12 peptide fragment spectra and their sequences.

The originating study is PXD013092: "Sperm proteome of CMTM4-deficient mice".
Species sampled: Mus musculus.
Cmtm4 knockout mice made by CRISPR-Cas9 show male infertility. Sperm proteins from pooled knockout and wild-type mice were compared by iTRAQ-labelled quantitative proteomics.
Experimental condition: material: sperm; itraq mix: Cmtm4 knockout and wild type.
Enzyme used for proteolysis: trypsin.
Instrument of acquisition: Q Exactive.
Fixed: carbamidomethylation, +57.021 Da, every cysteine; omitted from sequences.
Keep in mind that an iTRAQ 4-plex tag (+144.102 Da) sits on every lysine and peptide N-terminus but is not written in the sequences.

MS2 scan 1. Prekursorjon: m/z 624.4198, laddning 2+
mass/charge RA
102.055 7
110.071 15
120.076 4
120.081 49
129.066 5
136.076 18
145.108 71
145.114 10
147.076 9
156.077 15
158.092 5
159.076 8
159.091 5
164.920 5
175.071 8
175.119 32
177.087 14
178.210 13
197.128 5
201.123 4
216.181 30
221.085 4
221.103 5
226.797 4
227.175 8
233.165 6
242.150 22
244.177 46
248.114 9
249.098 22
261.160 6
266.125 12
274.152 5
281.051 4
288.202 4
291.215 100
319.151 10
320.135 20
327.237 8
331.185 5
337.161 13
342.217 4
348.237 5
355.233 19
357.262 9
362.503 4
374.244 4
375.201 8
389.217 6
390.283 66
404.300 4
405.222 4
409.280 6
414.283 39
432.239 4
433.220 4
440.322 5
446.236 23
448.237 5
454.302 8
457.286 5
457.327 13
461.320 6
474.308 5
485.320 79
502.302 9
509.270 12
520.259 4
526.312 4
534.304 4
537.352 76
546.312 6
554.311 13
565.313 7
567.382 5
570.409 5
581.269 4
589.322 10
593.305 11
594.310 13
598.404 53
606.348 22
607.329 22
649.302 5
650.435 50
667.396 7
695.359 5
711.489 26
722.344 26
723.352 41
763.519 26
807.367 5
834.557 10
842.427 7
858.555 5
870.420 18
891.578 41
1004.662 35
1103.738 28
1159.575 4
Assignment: VLGALLFVK (prob. 99%)
Error: -0.5 ppm
Matched intensity: 56%
From protein: Trafficking protein particle complex subunit 5 (Trappc5, Q9CQA1)
Observed mass: 1246.825 Da
Order not shown by the fragments: none
Matched peaks: y1 at 291.215, y2 at 390.283, y3 at 537.352, y4 at 650.435, y5 at 763.519, y6 at 834.557, y7 at 891.578, y8 at 1004.662, b1 at 244.177, b2 at 357.262, b3 at 414.283, b4 at 485.320, b5 at 598.404, b6 at 711.489, b7 at 858.555, a1 at 216.181, a4 at 457.327, a5 at 570.409, internal GA at 129.066, internal LL at 227.175, internal LF-CO at 233.165, internal LGA at 242.150, internal LF at 261.160, internal LGAL at 355.233, internal LLF at 374.244, F immonium at 120.081, cleaved tag at 145.108

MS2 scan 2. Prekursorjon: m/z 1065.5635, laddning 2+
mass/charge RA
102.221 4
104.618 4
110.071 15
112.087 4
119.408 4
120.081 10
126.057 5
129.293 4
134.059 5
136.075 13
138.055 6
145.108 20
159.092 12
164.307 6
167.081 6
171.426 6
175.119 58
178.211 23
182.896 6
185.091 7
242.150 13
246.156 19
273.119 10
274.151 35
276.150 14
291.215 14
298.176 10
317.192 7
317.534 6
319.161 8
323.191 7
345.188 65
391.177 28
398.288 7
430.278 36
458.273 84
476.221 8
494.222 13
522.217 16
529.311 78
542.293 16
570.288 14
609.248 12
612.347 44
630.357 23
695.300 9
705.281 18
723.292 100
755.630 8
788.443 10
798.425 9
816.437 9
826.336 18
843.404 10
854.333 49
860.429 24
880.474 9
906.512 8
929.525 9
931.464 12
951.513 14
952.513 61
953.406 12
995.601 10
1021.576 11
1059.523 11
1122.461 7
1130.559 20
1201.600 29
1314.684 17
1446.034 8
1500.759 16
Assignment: EALATWLAAQAPSLSWDR (prob. 99%)
Error: +4.6 ppm
Matched intensity: 53%
From protein: Transmembrane and death domain 1 (Tmdd1, A0A1Y7VIT9)
Observed mass: 2129.112 Da
Order not shown by the fragments: P12-S15, W16-D17
Matched peaks: y1 at 175.119, y3 at 476.221, y7 at 860.429, y8 at 931.464, y9 at 1059.523, y10 at 1130.559, y11 at 1201.600, y12 at 1314.684, y13 at 1500.759, b1 at 274.151, b2 at 345.188, b3 at 458.273, b4 at 529.311, b5 at 630.357, b6 at 816.437, b7 at 929.525, y2-NH3 at 273.119, y7-NH3 at 843.404, b5-H2O at 612.347, b6-H2O at 798.425, a1 at 246.156, a2 at 317.192, a3 at 430.278, a6 at 788.443, internal PS-H2O at 167.081, internal PS at 185.091, internal PSL at 298.176, R-NH3 immonium at 112.087, W immonium at 159.092, cleaved tag at 145.108

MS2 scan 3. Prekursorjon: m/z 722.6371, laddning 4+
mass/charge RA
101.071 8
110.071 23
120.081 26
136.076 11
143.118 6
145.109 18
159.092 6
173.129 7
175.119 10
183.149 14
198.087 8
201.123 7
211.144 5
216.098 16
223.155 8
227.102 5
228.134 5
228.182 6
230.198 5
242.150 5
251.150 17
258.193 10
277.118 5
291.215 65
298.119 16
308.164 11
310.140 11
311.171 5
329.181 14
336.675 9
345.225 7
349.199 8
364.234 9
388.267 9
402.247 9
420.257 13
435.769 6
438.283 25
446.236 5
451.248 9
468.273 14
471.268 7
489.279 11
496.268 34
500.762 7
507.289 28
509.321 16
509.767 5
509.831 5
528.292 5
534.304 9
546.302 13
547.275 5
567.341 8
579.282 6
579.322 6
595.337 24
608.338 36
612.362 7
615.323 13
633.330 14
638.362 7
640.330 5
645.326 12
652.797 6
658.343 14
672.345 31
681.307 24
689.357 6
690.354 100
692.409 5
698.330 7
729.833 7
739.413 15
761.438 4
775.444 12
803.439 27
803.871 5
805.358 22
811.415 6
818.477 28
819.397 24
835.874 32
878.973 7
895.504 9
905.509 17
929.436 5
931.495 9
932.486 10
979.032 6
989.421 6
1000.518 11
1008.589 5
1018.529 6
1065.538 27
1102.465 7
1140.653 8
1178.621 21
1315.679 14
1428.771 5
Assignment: LSGSGSGLQSLTNILHLCSPLTSEK (prob. 99%)
Error: -5.9 ppm
Matched intensity: 57%
From protein: Lysosomal Pro-X carboxypeptidase (Prcp, Q7TMR0)
Observed mass: 2886.519 Da
Order not shown by the fragments: T12-I14, P20-L21
Matched peaks: y1 at 291.215, y2 at 420.257, y3 at 507.289, y4 at 608.338, y6 at 818.477, y7 at 905.509, y8 at 1065.538, y9 at 1178.621, y10 at 1315.679, y10++ at 658.343, y11 at 1428.771, y14++ at 878.973, y16++ at 979.032, b1 at 258.193, b2 at 345.225, b3 at 402.247, b4 at 489.279, b5 at 546.302, b6 at 633.330, b7 at 690.354, b8 at 803.439, b9 at 931.495, b10 at 1018.529, b4-H2O at 471.268, b5-H2O at 528.292, b6-H2O at 615.323, b7-H2O at 672.345, b10-H2O at 1000.518, a1 at 230.198, a8 at 775.444, internal SL-CO at 173.129, internal PL-CO at 183.149, internal QS-H2O at 198.087, internal SL at 201.123, internal PL at 211.144, internal QS at 216.098, internal LH-CO at 223.155, internal NI at 228.134, internal LQ at 242.150, internal LH at 251.150, internal LQS-H2O at 311.171, internal LQS at 329.181, internal ILH at 364.234, Q immonium at 101.071, H immonium at 110.071, cleaved tag at 145.109

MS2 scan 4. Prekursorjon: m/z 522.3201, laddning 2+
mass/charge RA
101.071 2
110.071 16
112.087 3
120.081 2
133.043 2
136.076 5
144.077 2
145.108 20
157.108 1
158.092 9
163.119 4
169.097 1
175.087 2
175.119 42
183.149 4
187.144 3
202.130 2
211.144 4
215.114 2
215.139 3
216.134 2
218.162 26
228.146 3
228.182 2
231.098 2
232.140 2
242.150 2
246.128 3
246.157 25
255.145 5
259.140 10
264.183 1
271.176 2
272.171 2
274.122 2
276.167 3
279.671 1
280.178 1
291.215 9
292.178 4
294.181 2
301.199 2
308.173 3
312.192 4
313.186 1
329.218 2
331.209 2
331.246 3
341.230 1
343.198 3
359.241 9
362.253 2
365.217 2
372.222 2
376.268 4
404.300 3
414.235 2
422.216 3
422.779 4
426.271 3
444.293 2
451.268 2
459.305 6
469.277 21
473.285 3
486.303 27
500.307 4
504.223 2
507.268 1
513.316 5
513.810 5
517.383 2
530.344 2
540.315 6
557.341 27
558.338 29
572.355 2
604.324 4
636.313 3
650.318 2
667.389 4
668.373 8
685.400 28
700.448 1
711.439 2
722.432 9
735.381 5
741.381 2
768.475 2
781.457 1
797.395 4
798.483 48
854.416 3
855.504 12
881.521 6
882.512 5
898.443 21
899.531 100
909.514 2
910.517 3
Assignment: TLQAPLTR (prob. 99%)
Error: -0.0 ppm
Matched intensity: 56%
From protein: Iron-sulfur cluster co-chaperone protein HscB (Hscb, Q8K3A0)
Observed mass: 1042.626 Da
Order not shown by the fragments: P5-L6
Matched peaks: y1 at 175.119, y2 at 276.167, y4 at 486.303, y5 at 557.341, y6 at 685.400, y7 at 798.483, b1 at 246.157, b2 at 359.241, b4 at 558.338, b6 at 768.475, y1-H2O at 157.108, y1-NH3 at 158.092, y2-NH3 at 259.140, y3-NH3 at 372.222, y4-NH3 at 469.277, y5-NH3 at 540.315, y6-H2O at 667.389, y6-NH3 at 668.373, y7-NH3 at 781.457, b2-H2O at 341.230, a1 at 218.162, a2 at 331.246, a3 at 459.305, a4 at 530.344, prec-H2O++ at 513.316, prec-NH3++ at 513.810, internal AP at 169.097, internal PL-CO at 183.149, internal LT-CO at 187.144, internal PL at 211.144, internal LT at 215.139, internal LQ at 242.150, internal PLT-H2O at 294.181, internal PLT at 312.192, internal LQA at 313.186, Q immonium at 101.071, R-NH3 immonium at 112.087, cleaved tag at 145.108

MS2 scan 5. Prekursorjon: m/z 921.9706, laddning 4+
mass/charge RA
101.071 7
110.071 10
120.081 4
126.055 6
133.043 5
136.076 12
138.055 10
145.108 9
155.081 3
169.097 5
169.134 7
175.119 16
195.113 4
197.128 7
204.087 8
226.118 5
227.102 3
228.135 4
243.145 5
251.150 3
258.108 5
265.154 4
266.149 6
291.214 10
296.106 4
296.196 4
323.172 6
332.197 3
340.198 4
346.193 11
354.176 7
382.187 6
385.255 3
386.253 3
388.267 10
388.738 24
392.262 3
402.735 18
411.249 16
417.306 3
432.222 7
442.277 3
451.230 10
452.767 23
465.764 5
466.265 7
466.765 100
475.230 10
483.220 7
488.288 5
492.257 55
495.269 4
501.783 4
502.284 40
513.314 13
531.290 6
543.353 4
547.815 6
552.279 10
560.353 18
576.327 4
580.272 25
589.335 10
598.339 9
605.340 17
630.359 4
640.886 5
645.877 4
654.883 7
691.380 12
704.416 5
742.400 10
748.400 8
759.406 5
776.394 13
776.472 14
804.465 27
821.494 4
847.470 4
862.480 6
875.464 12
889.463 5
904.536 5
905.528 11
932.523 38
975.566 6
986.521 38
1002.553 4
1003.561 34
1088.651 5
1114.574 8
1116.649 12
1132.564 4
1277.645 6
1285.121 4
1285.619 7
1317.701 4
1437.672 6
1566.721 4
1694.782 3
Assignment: KGCGLQALPPAGQEPVVQECYQPFHLPGYR (prob. 99%)
Error: -1.4 ppm
Matched intensity: 66%
From protein: Tektin-5 (Tekt5, G5E8A8)
Observed mass: 3683.853 Da
Order not shown by the fragments: G2-G4, P9-V17, P27-Y29
Matched peaks: y1 at 175.119, y4 at 492.257, y5 at 605.340, y6 at 742.400, y7 at 889.463, y8 at 986.521, y9 at 1114.574, y10 at 1277.645, y11 at 1437.672, y12 at 1566.721, y13 at 1694.782, y22++ at 1285.121, b1 at 417.306, b4 at 691.380, b4++ at 346.193, b5 at 804.465, b5++ at 402.735, b6 at 932.523, b6++ at 466.765, b7 at 1003.561, b7++ at 502.284, b8 at 1116.649, y4-NH3 at 475.230, a5 at 776.472, a7 at 975.566, a8 at 1088.651, internal PG at 155.081, internal PA at 169.097, internal PV-CO at 169.134, internal PP at 195.113, internal PV at 197.128, internal QP at 226.118, internal EP at 227.102, internal VQ at 228.135, internal HL at 251.150, internal QE at 258.108, internal PPA at 266.149, internal PVV at 296.196, internal PPAG at 323.172, internal PAGQ at 354.176, internal PFH at 382.187, internal PPAGQ at 451.230, internal PAGQE at 483.220, internal PFHL at 495.269, internal PPAGQE at 580.272, Q immonium at 101.071, H immonium at 110.071, F immonium at 120.081, C(cam) immonium at 133.043, Y immonium at 136.076, cleaved tag at 145.108, y22++ M+1 at 1285.619

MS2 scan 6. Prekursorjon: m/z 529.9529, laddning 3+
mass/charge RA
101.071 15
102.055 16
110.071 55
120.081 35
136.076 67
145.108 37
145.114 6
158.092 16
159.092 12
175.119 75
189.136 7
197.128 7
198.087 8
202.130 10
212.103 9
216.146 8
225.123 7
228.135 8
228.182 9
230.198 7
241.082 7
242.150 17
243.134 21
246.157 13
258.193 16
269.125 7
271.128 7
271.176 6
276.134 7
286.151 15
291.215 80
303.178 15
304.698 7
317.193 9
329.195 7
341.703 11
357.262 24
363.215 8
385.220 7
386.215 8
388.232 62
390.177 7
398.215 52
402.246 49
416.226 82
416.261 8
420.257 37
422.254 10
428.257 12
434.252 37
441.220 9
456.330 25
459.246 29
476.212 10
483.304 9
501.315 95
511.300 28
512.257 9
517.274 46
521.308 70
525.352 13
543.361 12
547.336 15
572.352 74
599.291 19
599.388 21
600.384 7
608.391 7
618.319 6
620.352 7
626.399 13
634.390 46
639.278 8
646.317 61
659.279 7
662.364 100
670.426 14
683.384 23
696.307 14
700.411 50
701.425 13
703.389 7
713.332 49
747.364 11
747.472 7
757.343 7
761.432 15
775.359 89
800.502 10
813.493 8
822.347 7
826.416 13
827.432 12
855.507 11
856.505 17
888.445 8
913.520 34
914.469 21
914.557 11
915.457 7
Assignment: TAAEEELQAVVQR (prob. 99%)
Error: -1.1 ppm
Matched intensity: 36%
From protein: Golgb1 protein (Golgb1, B2RWW2)
Observed mass: 1586.837 Da
Order not shown by the fragments: none
Matched peaks: y1 at 175.119, y2 at 303.178, y3 at 402.246, y4 at 501.315, y5 at 572.352, y6 at 700.411, y7 at 813.493, b1 at 246.157, b2 at 317.193, b3 at 388.232, b4 at 517.274, b5 at 646.317, b6 at 775.359, b7 at 888.445, y1-NH3 at 158.092, y2-NH3 at 286.151, y3-NH3 at 385.220, y4-H2O at 483.304, y6-NH3 at 683.384, b6-H2O at 757.343, a5 at 618.319, a6 at 747.364, Q immonium at 101.071, E immonium at 102.055, cleaved tag at 145.108

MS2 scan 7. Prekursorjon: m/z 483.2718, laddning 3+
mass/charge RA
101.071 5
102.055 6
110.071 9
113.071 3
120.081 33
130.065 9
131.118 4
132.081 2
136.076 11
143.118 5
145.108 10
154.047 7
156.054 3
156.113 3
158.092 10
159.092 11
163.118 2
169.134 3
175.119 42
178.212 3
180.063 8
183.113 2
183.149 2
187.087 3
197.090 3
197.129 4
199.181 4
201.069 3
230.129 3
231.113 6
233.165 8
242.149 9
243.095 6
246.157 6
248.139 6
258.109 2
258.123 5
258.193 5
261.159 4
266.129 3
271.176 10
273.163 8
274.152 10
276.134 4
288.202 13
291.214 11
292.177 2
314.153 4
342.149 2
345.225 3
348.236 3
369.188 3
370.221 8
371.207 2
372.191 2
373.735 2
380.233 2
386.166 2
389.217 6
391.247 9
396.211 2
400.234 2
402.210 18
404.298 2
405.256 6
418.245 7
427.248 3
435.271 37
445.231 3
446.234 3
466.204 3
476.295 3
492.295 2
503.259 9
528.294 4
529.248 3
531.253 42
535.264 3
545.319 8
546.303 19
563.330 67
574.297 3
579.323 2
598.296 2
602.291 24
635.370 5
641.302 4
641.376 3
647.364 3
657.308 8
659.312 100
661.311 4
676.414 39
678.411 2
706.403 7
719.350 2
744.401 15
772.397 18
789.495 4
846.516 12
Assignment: EQEAGLLQFLR (prob. 99%)
Error: -1.2 ppm
Matched intensity: 70%
From protein: Hsp70-binding protein 1 (Hspbp1, Q99P31)
Observed mass: 1446.794 Da
Order not shown by the fragments: none
Matched peaks: y1 at 175.119, y2 at 288.202, y3 at 435.271, y4 at 563.330, y5 at 676.414, y6 at 789.495, y7 at 846.516, b1 at 274.152, b2 at 402.210, b3 at 531.253, b4 at 602.291, b5 at 659.312, b6 at 772.397, y1-NH3 at 158.092, y2-NH3 at 271.176, y3-NH3 at 418.245, y4-H2O at 545.319, y4-NH3 at 546.303, y10-NH3++ at 579.323, b5-H2O at 641.302, a1 at 246.157, a3 at 503.259, a4 at 574.297, a6 at 744.401, internal FL-CO at 233.165, internal LQ at 242.149, internal QF-CO at 248.139, internal QE at 258.109, internal FL at 261.159, internal QF at 276.134, internal QEAG at 386.166, internal LQF at 389.217, Q immonium at 101.071, E immonium at 102.055, F immonium at 120.081, cleaved tag at 145.108

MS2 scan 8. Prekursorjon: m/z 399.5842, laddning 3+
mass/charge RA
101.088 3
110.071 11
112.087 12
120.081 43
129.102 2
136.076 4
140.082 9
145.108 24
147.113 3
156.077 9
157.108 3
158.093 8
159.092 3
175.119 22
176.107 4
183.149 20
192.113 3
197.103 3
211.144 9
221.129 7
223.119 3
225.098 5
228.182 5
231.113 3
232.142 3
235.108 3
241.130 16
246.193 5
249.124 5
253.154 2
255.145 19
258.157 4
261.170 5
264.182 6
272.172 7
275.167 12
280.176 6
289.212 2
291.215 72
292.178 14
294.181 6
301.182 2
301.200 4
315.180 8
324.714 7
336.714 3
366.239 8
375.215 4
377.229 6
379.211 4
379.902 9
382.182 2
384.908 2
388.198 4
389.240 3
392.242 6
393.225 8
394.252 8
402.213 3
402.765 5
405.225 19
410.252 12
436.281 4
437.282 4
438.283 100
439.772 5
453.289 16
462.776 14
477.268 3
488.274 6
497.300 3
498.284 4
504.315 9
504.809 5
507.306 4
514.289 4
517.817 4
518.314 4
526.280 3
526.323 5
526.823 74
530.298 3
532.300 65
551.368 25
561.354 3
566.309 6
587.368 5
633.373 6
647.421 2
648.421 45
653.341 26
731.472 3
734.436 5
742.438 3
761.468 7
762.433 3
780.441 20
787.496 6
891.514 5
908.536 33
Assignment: FTRPLFK (prob. 99%)
Error: -1.1 ppm
Matched intensity: 48%
From protein: Leukotriene A-4 hydrolase (Lta4h, P24527)
Observed mass: 1195.731 Da
Order not shown by the fragments: none
Matched peaks: y1 at 291.215, y2 at 438.283, y3 at 551.368, y4 at 648.421, y4++ at 324.714, y5++ at 402.765, y6++ at 453.289, b1 at 292.178, b2 at 393.225, b3++ at 275.167, y5-NH3 at 787.496, y5-NH3++ at 394.252, b2-H2O at 375.215, b3-NH3 at 532.300, b4-NH3++ at 315.180, b5-NH3 at 742.438, a1 at 264.182, internal PL-CO at 183.149, internal PL at 211.144, internal TR at 258.157, R-NH3 immonium at 112.087, F immonium at 120.081, cleaved tag at 145.108

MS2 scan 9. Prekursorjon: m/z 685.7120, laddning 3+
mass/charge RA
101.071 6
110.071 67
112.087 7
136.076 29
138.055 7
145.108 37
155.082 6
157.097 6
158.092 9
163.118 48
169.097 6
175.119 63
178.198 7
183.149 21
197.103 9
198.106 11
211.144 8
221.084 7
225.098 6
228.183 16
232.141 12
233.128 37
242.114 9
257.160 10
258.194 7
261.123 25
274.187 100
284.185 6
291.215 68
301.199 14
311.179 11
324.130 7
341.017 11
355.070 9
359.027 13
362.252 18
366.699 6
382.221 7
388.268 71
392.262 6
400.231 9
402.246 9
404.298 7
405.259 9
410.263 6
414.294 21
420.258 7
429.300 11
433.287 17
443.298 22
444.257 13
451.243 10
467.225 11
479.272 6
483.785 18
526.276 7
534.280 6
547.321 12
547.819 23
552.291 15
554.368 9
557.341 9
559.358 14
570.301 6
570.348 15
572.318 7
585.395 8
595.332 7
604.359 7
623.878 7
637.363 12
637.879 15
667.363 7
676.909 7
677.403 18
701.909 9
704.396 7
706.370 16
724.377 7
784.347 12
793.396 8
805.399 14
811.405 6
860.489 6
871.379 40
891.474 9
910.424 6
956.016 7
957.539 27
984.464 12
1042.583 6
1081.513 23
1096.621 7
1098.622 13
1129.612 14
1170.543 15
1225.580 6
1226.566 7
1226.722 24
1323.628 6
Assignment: RAQLKPYEQTYDVR (prob. 90%)
Error: -0.5 ppm
Matched intensity: 22%
From protein: Sperm-associated microtubule inner protein 5 (Spmip5, Q9CQT6)
Observed mass: 2054.114 Da
Order not shown by the fragments: R1-K5, P6-Y7, T10-D12
Matched peaks: y1 at 175.119, y2 at 274.187, y7 at 910.424, y9 at 1170.543, b5++ at 443.298, b8++ at 637.879, b9++ at 701.909, b12++ at 891.474, y1-NH3 at 158.092, y2-NH3 at 257.160, Q immonium at 101.071, R-NH3 immonium at 112.087, Y immonium at 136.076, cleaved tag at 145.108

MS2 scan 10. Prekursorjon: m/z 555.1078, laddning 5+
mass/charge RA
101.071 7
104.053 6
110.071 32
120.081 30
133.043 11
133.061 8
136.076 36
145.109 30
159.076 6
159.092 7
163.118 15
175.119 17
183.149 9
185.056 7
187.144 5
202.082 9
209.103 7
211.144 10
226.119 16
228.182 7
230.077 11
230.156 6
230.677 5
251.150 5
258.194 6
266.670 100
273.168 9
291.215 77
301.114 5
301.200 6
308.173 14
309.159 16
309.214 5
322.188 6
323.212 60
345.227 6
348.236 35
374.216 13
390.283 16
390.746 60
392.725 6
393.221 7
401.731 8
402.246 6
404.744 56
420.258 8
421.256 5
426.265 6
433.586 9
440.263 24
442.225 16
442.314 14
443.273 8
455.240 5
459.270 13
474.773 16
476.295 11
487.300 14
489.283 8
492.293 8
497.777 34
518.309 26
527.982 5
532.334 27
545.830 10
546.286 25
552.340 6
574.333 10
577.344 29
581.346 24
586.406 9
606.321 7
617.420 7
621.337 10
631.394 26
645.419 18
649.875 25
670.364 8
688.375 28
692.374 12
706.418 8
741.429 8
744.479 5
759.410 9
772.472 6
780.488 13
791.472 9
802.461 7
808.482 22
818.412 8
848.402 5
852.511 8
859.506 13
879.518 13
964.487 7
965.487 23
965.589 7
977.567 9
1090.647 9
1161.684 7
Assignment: QTISNACGTIGLIHAIANNKDK (prob. 99%)
Error: -3.6 ppm
Matched intensity: 25%
From protein: Ubiquitin carboxyl-terminal hydrolase isozyme L3 (Uchl3, Q9JKB1)
Observed mass: 2770.503 Da
Order not shown by the fragments: C7-I10, G11-L12, A17-D21
Matched peaks: y1 at 291.215, y6 at 977.567, y6++ at 489.283, y7 at 1090.647, y7++ at 545.830, y8 at 1161.684, y8++ at 581.346, y9++ at 649.875, y9+++ at 433.586, y10++ at 706.418, y12++ at 791.472, y12+++ at 527.982, b1 at 273.168, b2 at 374.216, b3 at 487.300, b4 at 574.333, b5 at 688.375, b6 at 759.410, b5-H2O at 670.364, internal IHA at 322.188, internal GLIH at 421.256, Q immonium at 101.071, H immonium at 110.071, C(cam) immonium at 133.043, cleaved tag at 145.109

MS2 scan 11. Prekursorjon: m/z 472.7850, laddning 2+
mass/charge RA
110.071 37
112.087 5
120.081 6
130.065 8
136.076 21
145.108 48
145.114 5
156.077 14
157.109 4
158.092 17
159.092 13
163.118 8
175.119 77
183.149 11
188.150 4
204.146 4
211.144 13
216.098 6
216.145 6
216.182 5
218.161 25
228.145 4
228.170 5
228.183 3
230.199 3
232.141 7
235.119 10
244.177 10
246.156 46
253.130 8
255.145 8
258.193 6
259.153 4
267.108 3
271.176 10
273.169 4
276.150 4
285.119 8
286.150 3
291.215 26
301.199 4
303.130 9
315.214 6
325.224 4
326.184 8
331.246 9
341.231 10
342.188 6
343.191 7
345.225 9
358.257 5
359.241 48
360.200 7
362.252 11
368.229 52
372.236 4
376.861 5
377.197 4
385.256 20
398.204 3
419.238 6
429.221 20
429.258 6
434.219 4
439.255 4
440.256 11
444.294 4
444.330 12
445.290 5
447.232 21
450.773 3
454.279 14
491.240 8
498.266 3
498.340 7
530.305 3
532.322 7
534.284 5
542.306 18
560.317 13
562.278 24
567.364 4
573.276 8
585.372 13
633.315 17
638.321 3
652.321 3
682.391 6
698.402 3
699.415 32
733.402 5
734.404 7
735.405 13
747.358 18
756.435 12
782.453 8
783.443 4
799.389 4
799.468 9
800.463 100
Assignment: TNSLPLR (prob. 95%)
Error: -1.9 ppm
Matched intensity: 38%
Observed mass: 943.555 Da
Order not shown by the fragments: P5-L6
Matched peaks: y1 at 175.119, y3 at 385.256, y4 at 498.340, y5 at 585.372, y6 at 699.415, b1 at 246.156, b2 at 360.200, b3 at 447.232, b4 at 560.317, y1-H2O at 157.109, y1-NH3 at 158.092, y2-NH3 at 271.176, y3-NH3 at 368.229, y5-H2O at 567.364, y6-NH3 at 682.391, b2-H2O at 342.188, b3-H2O at 429.221, b4-H2O at 542.306, a1 at 218.161, a3 at 419.238, a4 at 532.322, R-NH3 immonium at 112.087, cleaved tag at 145.108

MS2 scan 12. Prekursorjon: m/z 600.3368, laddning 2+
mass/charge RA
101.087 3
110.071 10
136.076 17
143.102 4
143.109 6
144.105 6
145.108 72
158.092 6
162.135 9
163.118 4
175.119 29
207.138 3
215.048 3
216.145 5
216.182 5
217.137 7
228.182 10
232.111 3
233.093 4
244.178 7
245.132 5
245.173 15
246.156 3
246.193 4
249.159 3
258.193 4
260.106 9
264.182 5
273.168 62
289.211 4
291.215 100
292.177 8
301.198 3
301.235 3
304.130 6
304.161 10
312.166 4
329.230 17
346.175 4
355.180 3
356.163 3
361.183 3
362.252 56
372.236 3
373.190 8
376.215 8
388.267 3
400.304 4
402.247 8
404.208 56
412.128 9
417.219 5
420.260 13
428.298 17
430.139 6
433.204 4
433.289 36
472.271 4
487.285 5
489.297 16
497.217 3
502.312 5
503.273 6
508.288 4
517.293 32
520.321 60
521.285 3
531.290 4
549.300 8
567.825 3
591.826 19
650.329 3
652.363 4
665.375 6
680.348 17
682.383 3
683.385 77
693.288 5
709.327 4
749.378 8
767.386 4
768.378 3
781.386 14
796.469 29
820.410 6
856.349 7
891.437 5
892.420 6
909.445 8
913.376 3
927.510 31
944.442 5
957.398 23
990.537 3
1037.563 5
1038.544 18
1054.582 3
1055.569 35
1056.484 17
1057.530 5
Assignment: QMIYSAAK (prob. 99%)
Error: -2.8 ppm
Matched intensity: 58%
From protein: Protein PRRC1 (Prrc1, Q3UPH1)
Observed mass: 1198.659 Da
Order not shown by the fragments: none
Matched peaks: y1 at 291.215, y2 at 362.252, y3 at 433.289, y4 at 520.321, y5 at 683.385, y6 at 796.469, y7 at 927.510, b1 at 273.168, b2 at 404.208, b3 at 517.293, b5 at 767.386, y4-H2O at 502.312, y5-H2O at 665.375, b5-H2O at 749.378, b6-H2O at 820.410, a1 at 245.173, a2 at 376.215, a3 at 489.297, prec-NH3++ at 591.826, internal MI-CO at 217.137, internal MI at 245.132, Y immonium at 136.076, cleaved tag at 145.108